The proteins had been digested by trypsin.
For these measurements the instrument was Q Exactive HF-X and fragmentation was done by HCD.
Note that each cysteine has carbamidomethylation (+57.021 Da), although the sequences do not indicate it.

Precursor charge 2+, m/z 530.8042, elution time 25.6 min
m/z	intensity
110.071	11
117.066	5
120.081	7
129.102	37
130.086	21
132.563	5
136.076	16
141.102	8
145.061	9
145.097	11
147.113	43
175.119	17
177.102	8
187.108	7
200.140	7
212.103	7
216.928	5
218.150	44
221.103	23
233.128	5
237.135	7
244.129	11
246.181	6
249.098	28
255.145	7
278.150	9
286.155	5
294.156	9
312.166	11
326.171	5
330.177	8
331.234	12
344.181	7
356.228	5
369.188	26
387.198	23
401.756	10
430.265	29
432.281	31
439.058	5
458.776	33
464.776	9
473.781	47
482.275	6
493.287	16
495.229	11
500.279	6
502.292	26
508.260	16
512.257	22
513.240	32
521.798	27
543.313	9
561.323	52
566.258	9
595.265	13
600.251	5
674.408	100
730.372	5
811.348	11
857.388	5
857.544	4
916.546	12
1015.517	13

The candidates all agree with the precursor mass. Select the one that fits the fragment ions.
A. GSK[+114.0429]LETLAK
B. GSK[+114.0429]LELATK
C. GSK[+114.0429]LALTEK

Candidate A. Matched b and y ions per candidate: 13 for A, 10 for B and 9 for C.

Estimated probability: 99%
Assignments:
- 147.113: y1
- 218.150: y2
- 331.234: y3
- 432.281: y4
- 561.323: y5
- 674.408: y6
- 916.546: y7
- 458.776: y7++
- 502.292: y8++
- 145.061: b2
- 387.198: b3
- 500.279: b4
- 730.372: b6
- 129.102: y1-H2O
- 130.086: y1-NH3
- 200.140: y2-H2O
- 543.313: y5-H2O
- 493.287: y8-H2O++
- 369.188: b3-H2O
- 482.275: b4-H2O
- 117.066: a2
- 521.798: precursor-H2O++
- 312.166: int(SK[+114.0429]-H2O)
- 326.171: int(LET-H2O)
- 330.177: int(SK[+114.0429])
- 344.181: int(LET)
- 356.228: int(K[+114.0429]L)